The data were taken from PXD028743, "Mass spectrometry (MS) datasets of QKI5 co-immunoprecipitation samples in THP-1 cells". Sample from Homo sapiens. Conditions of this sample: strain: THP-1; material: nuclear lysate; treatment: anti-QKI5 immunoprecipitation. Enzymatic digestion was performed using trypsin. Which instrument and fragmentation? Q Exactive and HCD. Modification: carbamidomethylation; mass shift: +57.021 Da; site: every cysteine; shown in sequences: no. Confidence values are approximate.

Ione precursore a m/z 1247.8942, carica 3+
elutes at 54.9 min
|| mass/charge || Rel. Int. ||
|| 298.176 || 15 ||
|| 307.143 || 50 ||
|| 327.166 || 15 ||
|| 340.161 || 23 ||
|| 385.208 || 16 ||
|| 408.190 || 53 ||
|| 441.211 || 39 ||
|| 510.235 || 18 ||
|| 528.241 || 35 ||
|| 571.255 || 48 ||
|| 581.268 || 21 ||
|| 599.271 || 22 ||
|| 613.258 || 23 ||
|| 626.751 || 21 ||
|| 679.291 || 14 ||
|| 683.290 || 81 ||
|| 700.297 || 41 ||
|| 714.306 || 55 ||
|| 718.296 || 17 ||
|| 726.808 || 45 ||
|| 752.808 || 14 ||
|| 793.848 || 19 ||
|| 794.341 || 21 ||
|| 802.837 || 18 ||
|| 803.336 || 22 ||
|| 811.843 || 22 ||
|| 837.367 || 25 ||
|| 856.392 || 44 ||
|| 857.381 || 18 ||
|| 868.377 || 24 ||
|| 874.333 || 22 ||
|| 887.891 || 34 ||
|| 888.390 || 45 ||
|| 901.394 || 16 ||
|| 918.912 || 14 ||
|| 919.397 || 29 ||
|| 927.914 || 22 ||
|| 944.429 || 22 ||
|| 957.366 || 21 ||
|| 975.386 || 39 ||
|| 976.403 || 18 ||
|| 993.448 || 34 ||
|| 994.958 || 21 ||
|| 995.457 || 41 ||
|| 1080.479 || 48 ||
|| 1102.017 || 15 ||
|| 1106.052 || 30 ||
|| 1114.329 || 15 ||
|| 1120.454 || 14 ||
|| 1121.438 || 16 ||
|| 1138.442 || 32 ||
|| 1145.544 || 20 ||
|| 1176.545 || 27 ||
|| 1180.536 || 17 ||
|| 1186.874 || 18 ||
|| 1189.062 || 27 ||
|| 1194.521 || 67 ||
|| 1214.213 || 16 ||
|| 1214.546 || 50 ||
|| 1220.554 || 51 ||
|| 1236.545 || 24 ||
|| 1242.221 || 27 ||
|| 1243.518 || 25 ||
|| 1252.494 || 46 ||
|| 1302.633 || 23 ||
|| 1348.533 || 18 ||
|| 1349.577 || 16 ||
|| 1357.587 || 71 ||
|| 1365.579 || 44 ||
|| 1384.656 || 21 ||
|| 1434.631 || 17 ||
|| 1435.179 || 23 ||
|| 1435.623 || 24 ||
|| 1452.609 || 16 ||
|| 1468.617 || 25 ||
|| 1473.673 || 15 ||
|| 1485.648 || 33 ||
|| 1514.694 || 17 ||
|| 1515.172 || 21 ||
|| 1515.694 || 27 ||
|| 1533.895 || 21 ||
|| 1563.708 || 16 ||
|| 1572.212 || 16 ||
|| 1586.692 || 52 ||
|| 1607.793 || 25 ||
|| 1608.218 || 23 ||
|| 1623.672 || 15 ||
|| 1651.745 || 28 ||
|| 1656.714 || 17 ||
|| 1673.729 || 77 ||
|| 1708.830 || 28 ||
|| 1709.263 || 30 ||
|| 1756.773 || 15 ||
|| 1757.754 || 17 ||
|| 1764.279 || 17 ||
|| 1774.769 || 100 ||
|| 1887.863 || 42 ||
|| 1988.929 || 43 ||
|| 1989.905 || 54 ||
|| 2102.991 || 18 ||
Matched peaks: 307.143 y2, 327.166 b3, 340.161 int PQN, 408.190 y3, 441.211 b4, 510.235 b5-H2O, 528.241 b5, 571.255 y4, 581.268 b6-H2O, 599.271 b6, 613.258 int PQNSAD, 679.291 y10++, 700.297 y5, 714.306 b7, 793.848 y12++, 837.367 y13++, 856.392 y6, 874.333 b8, 887.891 y14++, 888.390 y14++ isotope, 944.429 y15++, 957.366 b9-H2O, 975.386 b9, 993.448 y7, 994.958 y16++, 995.457 y16++ isotope, 1080.479 y8, 1102.017 y18++, 1120.454 b10-H2O, 1121.438 b10-NH3, 1138.442 b10, 1145.544 y19++, 1180.536 y20-NH3++, 1189.062 y20++, 1194.521 y9, 1214.213 y31+++, 1214.546 y31+++ isotope, 1242.221 precursor-NH3+++, 1252.494 b11, 1302.633 y22++, 1348.533 b12-NH3, 1357.587 y10, 1365.579 b12, 1434.631 b26-H2O++, 1452.609 b13, 1468.617 y11-NH3, 1485.648 y11, 1514.694 y25++, 1563.708 y26-NH3++, 1572.212 y26++, 1586.692 y12, 1623.672 b15-NH3, 1656.714 y13-NH3, 1673.729 y13, 1709.263 b30-H2O++, 1756.773 y14-H2O, 1757.754 y14-NH3, 1774.769 y14, 1887.863 y15, 1988.929 y16
Possible peptides:
1) TPQNSADCTYNLSSTLTLTSTQYNSHK(fo)EYTCK 0.55
2) PTQNSADCTYNLSSTLTLTSTQYNSHK(fo)EYTCK 0.30
The order of two neighbouring residues is in doubt.
Observed mass: 3740.661 Da